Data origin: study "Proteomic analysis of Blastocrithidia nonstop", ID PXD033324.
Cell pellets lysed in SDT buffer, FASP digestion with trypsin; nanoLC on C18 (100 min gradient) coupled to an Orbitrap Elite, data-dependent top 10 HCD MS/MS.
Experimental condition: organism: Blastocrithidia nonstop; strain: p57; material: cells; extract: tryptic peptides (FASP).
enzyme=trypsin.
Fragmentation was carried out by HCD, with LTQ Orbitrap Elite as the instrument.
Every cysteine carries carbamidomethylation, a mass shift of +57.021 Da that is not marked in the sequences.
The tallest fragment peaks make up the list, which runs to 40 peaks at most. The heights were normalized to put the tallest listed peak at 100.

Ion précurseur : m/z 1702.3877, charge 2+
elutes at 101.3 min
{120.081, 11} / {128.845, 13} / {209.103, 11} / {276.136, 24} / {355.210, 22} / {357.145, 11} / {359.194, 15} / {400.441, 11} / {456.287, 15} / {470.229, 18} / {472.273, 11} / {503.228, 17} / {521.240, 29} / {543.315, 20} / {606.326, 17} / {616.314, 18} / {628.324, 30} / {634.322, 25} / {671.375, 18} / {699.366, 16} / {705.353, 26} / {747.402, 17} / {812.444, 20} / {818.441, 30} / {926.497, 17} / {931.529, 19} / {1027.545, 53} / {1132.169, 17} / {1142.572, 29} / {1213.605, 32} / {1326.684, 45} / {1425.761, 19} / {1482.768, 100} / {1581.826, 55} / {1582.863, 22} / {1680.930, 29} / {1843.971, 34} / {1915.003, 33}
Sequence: FQSSAILAIQEATEAYVVGVLADTNLACIHAK (0.99)
Elemental formula: C151H243N39O48S
Explained intensity: 81%
Bonds covered: 21 of 31
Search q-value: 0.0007
Observed mass: 3402.761 Da
Matched peaks: 120.081 = immonium F, 209.103 = internal HA, 276.136 = b2, 355.210 = y3, 359.194 = internal SSAI, 503.228 = b5-H2O, 521.240 = b5, 606.326 = a6, 616.314 = b6-H2O, 628.324 = y5, 634.322 = b6, 699.366 = y6, 747.402 = b7, 812.444 = y7, 818.441 = b8, 926.497 = y8, 931.529 = b9, 1027.545 = y9, 1142.572 = y10, 1213.605 = y11, 1326.684 = y12, 1425.761 = y13, 1482.768 = y14, 1581.826 = y15, 1680.930 = y16, 1843.971 = y17, 1915.003 = y18